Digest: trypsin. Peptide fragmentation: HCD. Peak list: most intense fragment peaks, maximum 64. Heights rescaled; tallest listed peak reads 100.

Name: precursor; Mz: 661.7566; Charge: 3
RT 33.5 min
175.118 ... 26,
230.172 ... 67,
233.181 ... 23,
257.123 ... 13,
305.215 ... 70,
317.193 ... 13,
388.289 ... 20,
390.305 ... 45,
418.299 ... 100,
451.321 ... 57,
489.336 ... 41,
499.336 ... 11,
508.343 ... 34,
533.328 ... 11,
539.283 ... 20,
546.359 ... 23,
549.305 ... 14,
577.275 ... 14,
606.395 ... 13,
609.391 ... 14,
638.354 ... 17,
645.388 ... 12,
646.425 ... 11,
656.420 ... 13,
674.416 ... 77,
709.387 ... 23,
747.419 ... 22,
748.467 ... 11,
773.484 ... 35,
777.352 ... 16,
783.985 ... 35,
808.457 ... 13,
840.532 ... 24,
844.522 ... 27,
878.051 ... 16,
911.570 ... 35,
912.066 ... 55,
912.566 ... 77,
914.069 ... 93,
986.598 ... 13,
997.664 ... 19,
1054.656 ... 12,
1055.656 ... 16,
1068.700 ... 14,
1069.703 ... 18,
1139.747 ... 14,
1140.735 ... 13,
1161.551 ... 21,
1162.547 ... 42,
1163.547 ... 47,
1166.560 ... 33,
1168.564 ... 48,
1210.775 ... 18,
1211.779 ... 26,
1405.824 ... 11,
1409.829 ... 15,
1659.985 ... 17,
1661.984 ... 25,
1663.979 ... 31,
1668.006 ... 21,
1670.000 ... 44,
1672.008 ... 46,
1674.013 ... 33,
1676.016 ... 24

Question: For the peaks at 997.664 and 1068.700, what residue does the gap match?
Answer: Gap 71.036: alanine (A), residue mass 71.037.

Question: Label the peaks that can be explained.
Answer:
451.321: y1 +K[+304.2071]
997.664: y3 +NK[+304.2071]
499.336: y3(2+)
1068.700: y4 +A
1139.747: y5 +A
1210.775: y6 +A
418.299: b1 +[+304.2071]-I
489.336: b2 +A
546.359: b3 +G
674.416: b4 +Q
773.484: b5 +V
844.522: b6 +A
986.598: b8 +AA
390.305: a1
646.425: a4
257.123: internal AGQ
305.215: cleaved tag
1211.779: y6 M+1

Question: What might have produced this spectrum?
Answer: [+304.2071]-IAGQVAAANK[+304.2071]K[+304.2071] - confident
Probably mixed in: [+304.2071]-SM[+15.9949]VAVM[+15.9949]DSDTTGK[+304.2071]/3 at m/z 661.34, with y2 508.343, b2 539.283, y3 609.391, b3 638.354, b4 709.387, b5 808.457